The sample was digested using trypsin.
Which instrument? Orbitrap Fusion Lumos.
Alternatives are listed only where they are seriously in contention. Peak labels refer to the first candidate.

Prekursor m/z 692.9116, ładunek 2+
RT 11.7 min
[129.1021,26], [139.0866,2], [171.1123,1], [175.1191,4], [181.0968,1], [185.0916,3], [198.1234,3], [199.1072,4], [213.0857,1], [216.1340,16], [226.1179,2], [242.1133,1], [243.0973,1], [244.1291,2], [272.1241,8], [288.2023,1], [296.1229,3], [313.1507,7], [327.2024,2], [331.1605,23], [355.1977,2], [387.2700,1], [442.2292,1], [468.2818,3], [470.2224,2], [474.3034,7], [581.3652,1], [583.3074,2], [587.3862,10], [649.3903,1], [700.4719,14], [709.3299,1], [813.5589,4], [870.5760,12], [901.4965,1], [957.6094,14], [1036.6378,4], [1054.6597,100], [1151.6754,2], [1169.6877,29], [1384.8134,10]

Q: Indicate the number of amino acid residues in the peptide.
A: Its length is 13 residues.

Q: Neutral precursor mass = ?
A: 1383.809 Da, the result of (m/z minus 1.00728) times 2.

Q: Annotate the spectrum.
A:
y1 +R: 175.12
y2 +I: 288.20
y3 +V: 387.27
y4 +S: 474.30
y5 +I: 587.39
y6 +L: 700.47
y7 +L: 813.56
y8 +G: 870.58
y9 +S: 957.61
y10 +P: 1054.66
y11 +D: 1169.69
y12^2 +K: 649.39
b2 +SK: 216.13
b3 +D: 331.16
y11-18: 1151.68
b2-18: 198.12
b2-17: 199.11
b3-18: 313.15
precursor: 1384.81
int GL: 171.11
int PS: 185.09
int DP: 213.09
int PSG: 242.11
int KD: 244.13
int PSGL: 355.20
int PSGLL: 468.28
int PSGLLI: 581.37

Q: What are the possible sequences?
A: SKDPSGLLISVIR
Certainty: 99%
Other candidates: -

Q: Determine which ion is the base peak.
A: The peak at m/z 1054.6597 belongs to y10, i.e. the last 10 residues (PSGLLISVIR), charge 1+.

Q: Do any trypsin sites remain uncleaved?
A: 1 altogether: after K2.